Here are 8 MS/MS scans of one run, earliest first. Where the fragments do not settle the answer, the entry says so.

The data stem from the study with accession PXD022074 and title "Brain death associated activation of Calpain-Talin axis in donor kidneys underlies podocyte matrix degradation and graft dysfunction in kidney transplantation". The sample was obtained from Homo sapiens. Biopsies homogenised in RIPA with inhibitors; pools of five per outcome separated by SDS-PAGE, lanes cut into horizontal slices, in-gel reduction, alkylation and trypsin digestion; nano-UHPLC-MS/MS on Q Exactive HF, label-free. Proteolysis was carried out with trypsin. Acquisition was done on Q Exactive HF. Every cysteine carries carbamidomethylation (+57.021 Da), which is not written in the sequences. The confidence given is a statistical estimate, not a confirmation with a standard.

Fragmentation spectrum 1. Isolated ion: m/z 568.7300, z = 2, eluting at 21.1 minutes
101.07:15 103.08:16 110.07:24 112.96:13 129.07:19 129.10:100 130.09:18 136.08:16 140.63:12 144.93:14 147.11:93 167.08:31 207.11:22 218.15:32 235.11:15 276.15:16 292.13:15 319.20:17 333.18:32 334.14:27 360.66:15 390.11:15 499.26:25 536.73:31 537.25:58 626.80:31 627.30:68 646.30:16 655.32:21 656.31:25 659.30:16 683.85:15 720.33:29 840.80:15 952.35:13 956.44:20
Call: [Gln->pyro-Glu]-QMM[Oxidation]TM[Oxidation]HNTK
Reliability: 0.65
Close rivals: [Gln->pyro-Glu]-QM[Oxidation]MTM[Oxidation]HNTK (prob. 0.30)
These differ only in where the modification sits.
Measured neutral mass: 1135.445 Da
Peak assignments, assuming the first: imm Q (101.07), imm H (110.07), y1-H2O (129.10), y1-NH3 (130.09), y1 (147.11), b3 (390.11), y4 (499.26), prec-CH4SO++ (536.73), y5 (646.30)

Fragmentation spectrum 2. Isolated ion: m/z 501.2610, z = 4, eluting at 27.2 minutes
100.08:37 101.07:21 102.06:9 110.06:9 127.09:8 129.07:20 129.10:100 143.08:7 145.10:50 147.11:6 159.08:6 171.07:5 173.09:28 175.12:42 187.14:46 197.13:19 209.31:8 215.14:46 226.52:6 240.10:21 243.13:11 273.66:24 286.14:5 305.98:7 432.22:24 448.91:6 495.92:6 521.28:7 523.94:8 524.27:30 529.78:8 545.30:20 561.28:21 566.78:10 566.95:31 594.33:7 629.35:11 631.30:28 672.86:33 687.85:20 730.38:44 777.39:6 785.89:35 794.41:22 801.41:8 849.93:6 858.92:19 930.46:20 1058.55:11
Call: ATLEQDSAKKEQQLQER
Reliability: 0.99
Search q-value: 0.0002; Measured neutral mass: 2001.015 Da
Peak assignments: imm Q (101.07), imm E (102.06), a2 (145.10), int(SA) (159.08), b2 (173.09), y1 (175.12), int(TL-CO) (187.14), int(TL-H2O) (197.13), int(TL) (215.14), int(LE) (243.13), y3 (432.22), y11+++ (448.91), b14+++ (524.27), y8++ (529.78), y4 (545.30), b15+++ (566.95), y10++ (629.35), y11++ (672.86), y12++ (730.38), b14-NH3++ (777.39), b14++ (785.89), y13++ (794.41), y6 (801.41), b15++ (849.93), y14++ (858.92), y7 (930.46), y8 (1058.55)

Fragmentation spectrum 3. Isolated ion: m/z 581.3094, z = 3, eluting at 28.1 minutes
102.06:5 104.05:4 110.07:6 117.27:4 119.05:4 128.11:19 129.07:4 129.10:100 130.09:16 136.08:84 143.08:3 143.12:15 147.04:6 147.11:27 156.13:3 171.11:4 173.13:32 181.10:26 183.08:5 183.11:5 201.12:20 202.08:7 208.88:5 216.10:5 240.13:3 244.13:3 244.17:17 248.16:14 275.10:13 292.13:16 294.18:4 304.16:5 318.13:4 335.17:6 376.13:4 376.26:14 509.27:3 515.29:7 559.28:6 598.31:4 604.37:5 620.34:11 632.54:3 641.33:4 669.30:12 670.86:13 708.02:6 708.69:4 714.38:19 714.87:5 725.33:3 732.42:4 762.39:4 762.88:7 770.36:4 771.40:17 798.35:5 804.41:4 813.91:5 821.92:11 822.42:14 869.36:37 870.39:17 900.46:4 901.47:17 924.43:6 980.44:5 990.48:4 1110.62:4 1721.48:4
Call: VTNSTELQHQLDKTK
Reliability: 0.99
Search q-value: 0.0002; Measured neutral mass: 1740.906 Da
Peak assignments: imm E (102.06), imm H (110.07), y1-H2O (129.10), y1-NH3 (130.09), y1 (147.11), a2 (173.13), b2-H2O (183.11), b2 (201.12), y2 (248.16), int(STE) (318.13), y3 (376.26), y5 (604.37), y10++ (620.34), y11++ (670.86), y12++ (714.38), y6 (732.42), y13-H2O++ (762.39), y13-NH3++ (762.88), y13++ (771.40), y14++ (821.92), y14++ M+1 (822.42), y9 (1110.62)

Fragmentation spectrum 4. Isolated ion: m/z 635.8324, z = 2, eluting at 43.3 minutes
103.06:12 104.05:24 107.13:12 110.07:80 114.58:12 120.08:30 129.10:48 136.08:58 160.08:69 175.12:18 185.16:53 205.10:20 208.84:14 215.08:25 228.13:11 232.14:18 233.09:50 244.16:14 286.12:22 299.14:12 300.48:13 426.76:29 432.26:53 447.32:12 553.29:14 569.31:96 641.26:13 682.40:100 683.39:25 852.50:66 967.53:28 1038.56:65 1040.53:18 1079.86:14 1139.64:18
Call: MTADGILHTVGR
Reliability: 0.99
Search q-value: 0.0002; Measured neutral mass: 1269.650 Da
Peak assignments: imm M (104.05), imm H (110.07), y1 (175.12), a2 (205.10), b2-H2O (215.08), y2 (232.14), b2 (233.09), b3-H2O (286.12), y8++ (426.76), y4 (432.26), y5 (569.31), y6 (682.40), y8 (852.50), y9 (967.53), y10 (1038.56), y11 (1139.64)

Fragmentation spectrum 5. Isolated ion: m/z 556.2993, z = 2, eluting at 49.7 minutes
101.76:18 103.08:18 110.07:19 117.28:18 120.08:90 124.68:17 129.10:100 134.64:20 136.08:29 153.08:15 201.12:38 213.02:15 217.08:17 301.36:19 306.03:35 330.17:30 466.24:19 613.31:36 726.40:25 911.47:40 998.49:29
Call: ISGQLFFSGR
Reliability: 0.99
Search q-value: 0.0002; Measured neutral mass: 1110.584 Da
Peak assignments: imm F (120.08), b2 (201.12), y4 (466.24), y5 (613.31), y6 (726.40), y8 (911.47), y9 (998.49)

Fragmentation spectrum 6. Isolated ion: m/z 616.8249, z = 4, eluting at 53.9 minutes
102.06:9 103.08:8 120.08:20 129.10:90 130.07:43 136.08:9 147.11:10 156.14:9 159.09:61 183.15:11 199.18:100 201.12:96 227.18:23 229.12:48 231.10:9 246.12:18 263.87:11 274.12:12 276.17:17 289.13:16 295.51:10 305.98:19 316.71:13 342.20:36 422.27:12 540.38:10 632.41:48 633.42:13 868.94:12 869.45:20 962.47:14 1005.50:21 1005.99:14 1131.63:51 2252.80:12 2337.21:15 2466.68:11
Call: LLDLSWTESCKPTATEPLFKK
Reliability: 0.90
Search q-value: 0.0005; Measured neutral mass: 2463.270 Da
Peak assignments: imm E (102.06), imm F (120.08), y1-H2O (129.10), y1 (147.11), imm W (159.09), a2 (199.18), int(LS) (201.12), b2 (227.18), int(LD) (229.12), int(TE) (231.10), int(SW-CO) (246.12), int(SW) (274.12), int(FK) (276.17), int(CK) (289.13), y5++ (316.71), b3 (342.20), y3 (422.27), y5 (632.41), y15++ (868.94), y15++ M+1 (869.45), y17++ (1005.50), y10 (1131.63)

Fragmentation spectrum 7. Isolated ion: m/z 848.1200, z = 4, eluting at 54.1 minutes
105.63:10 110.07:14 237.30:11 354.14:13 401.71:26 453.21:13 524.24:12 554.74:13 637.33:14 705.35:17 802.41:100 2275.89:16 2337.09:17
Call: TDHVALEDEMDADPSFHDSFEQAPPEFQGK
Reliability: 0.60
Measured neutral mass: 3388.451 Da
Peak assignments: imm H (110.07), b3 (354.14), y7++ (401.71), b4 (453.21), b5 (524.24), b6 (637.33), y6 (705.35), y7 (802.41)

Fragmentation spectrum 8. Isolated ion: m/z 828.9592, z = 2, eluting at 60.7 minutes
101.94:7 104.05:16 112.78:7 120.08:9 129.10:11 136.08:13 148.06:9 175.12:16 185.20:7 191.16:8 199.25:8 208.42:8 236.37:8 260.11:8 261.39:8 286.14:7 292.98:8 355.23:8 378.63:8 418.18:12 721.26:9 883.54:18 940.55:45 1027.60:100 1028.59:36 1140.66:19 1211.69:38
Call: VSMQALSGPTLLGLNR
Reliability: 0.90
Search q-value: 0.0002; Measured neutral mass: 1655.904 Da
Peak assignments: imm M (104.05), y1 (175.12), int(MQ) (260.11), int(SMQA) (418.18), y8 (883.54), y9 (940.55), y10 (1027.60), y11 (1140.66), y12 (1211.69)